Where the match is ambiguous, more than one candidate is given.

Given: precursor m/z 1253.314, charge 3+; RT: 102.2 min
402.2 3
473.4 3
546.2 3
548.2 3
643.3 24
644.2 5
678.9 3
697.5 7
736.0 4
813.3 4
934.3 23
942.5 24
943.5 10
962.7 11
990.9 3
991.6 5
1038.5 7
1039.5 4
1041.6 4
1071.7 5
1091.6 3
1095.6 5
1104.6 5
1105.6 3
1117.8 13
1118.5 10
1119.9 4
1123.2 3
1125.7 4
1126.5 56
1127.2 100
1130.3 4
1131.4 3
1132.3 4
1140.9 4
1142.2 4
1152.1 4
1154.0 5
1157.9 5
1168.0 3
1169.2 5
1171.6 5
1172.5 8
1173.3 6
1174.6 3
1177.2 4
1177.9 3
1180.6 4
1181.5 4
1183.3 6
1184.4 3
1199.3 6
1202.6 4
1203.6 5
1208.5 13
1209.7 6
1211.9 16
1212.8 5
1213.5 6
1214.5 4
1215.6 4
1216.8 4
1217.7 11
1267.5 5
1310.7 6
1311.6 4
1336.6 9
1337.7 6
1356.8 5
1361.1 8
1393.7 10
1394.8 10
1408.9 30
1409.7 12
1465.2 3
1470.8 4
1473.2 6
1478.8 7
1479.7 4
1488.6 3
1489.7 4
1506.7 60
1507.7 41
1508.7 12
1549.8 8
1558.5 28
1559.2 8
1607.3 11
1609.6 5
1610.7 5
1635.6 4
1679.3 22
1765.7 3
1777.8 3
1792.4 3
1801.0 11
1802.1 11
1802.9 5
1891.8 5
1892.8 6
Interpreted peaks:
1506.7,b14
1126.5,y19++
1507.7,b14 isotope
1408.9,b26++
1558.5,y28++ or b29++
942.5,y7
643.3,y4 or b5
934.3,y14++
1679.3,y31++
1211.9,y21++
1117.8,y19-H2O++
1208.5,b11
1607.3,y29++
962.7,y15++
1393.7,b13
1394.8,b13 isotope
943.5,y7 isotope
1336.6,b12
1361.1,y24++
1038.5,b9
1478.8,a14
1337.7,b12 isotope
1209.7,b11 isotope
1473.2,y26++
1183.3,y20++
1095.6,b10
1356.8,y9
1180.6,a11
1041.6,y17++
1039.5,b9 isotope
1470.8,y10
1489.7,b14-NH3
813.3,b7
1465.2,b27++
990.9,y16++
546.2,b4
473.4,y2
1777.8,b17
402.2,b2
Candidate: (+229.16)-GDSGPP(+15.99)GPQGLQGIP(+15.99)GTGGPP(+15.99)GENGK(+229.16)P(+15.99)GEP(+15.99)GPK(+229.16)
Est. probability: 0.60
Competing matches: (+229.16)-GDSGP(+15.99)PGPQGLQGIP(+15.99)GTGGPP(+15.99)GENGK(+229.16)P(+15.99)GEP(+15.99)GPK(+229.16) [0.10]; none of these [0.30]
Neutral mass: 3756.920 Da

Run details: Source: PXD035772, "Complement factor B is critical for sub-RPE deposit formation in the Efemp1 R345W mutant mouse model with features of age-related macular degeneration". The biological material was derived from Mus musculus. Proteins were subjected to digestion with trypsin. Run on Orbitrap Fusion Lumos, fragmented with CID. Fragment tolerance: 0.5 m/z.